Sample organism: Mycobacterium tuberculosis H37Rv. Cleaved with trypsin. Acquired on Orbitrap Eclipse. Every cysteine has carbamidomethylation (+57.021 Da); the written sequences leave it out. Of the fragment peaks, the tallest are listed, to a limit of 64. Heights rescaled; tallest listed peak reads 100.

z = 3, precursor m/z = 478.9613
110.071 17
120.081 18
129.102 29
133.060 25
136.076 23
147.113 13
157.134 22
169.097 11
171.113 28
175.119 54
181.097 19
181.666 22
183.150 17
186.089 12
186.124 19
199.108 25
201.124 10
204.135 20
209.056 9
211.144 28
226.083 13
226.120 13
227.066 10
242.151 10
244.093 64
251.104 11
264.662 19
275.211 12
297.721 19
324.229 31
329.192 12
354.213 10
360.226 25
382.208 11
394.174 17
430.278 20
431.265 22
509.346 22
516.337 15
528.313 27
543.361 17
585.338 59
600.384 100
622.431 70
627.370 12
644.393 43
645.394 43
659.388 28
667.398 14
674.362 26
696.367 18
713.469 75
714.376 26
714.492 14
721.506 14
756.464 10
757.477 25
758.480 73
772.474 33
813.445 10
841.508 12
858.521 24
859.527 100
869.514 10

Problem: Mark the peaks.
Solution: y1 at 147.11; y2 at 204.14; y4 at 360.23; y5 at 431.27; y6 at 528.31; y6++ at 264.66; y7 at 585.34; y8 at 714.38; y9 at 813.45; b2 at 171.11; b5 at 509.35; b6 at 622.43; b7 at 721.51; y1-H2O at 129.10; y2-H2O at 186.12; y8-H2O at 696.37; internal-GPA at 226.12; internal-PLL at 324.23; internal-PAGVG at 382.21

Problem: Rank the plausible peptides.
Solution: LGKPLLVEGPAGVGK
Probability: 0.99
Another precursor seems to contribute: DQIGLAIAR (2+), giving y1 at 175.12; b2 at 244.09; y4 at 430.28; y5 at 543.36; y6 at 600.38; y7 at 713.47